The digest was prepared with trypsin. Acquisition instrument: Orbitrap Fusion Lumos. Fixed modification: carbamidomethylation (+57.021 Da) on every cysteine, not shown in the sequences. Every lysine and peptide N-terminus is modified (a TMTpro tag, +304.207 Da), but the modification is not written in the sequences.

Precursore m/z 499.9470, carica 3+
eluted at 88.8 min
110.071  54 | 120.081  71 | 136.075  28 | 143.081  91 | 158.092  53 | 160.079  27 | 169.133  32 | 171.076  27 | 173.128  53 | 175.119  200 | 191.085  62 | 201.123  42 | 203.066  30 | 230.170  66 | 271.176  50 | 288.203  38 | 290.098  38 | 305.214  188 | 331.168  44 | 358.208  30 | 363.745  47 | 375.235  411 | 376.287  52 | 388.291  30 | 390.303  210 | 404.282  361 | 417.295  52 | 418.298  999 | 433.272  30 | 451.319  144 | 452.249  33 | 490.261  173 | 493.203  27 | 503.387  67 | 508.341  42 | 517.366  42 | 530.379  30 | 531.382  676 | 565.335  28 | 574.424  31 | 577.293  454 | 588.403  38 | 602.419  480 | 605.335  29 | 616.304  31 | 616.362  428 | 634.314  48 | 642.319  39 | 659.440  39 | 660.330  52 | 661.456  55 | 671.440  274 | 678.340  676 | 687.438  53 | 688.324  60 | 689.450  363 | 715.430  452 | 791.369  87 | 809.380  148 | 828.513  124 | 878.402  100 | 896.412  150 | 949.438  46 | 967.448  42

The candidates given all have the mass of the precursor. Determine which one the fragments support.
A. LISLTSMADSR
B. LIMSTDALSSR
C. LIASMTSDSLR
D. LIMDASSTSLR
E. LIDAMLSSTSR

C - LIASMTSDSLR. Ion matches (b and y): 4 for A, 4 for B, 13 for C, 6 for D and 4 for E.

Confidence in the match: 0.99
Peak assignments: y1-NH3 158.09; int SL-CO 173.13; y1 175.12; int SL 201.12; int SD 203.07; y2-NH3 271.18; y2 288.20; int SDS 290.10; intact tag 305.21; y3-NH3 358.21; y3 375.24; a1 390.30; b1 418.30; y4 490.26; a2 503.39; b2 531.38; a3 574.42; y5 577.29; b3 602.42; y6-H2O 660.33; a4 661.46; b4-H2O 671.44; y6 678.34; b4 689.45; y7-H2O 791.37; y7 809.38; y8-H2O 878.40; y8 896.41; y9-H2O 949.44; y9 967.45